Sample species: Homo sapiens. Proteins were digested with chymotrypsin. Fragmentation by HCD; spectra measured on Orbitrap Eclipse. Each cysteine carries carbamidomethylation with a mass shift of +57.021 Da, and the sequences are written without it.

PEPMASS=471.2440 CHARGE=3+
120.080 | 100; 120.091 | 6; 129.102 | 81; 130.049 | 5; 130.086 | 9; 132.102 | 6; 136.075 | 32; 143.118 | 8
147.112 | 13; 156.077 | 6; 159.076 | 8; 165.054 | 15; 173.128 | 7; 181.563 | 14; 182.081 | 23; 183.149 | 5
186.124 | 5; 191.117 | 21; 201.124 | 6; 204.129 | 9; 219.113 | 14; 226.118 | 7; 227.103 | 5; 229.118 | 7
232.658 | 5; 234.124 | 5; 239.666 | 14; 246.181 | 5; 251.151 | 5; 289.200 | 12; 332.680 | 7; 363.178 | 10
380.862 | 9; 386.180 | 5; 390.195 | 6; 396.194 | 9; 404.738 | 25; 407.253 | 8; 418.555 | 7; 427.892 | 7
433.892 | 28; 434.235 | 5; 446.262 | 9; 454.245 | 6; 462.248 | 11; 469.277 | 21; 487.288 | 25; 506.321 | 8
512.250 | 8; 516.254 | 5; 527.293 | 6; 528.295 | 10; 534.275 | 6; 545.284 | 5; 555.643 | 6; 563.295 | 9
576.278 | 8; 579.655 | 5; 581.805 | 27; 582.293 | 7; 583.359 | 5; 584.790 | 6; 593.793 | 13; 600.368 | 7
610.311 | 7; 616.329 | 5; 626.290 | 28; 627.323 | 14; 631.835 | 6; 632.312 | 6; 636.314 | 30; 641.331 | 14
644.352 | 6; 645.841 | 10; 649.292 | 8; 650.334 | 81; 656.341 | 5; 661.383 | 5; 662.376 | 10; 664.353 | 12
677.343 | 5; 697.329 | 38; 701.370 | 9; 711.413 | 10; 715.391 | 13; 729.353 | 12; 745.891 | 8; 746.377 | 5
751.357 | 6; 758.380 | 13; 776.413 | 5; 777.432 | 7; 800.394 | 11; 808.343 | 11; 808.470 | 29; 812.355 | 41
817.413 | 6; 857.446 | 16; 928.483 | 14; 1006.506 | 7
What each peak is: 812.355 [y7], 697.329 [y6], 136.075 [immonium Y], 626.290 [y5], 487.288 [b5], 182.081 [y1], 469.277 [b5-H2O], 715.391 [b7], 563.295 [b11-H2O++], 512.250 [y4], 600.368 [b6]
Match: KVTGTLDANRSSY [99%]
Error: -0.1 ppm
Matched intensity: 19%
Bond coverage: 6 of 12
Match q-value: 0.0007
Organism: Homo sapiens
Peptide ends: one end was not made by the enzyme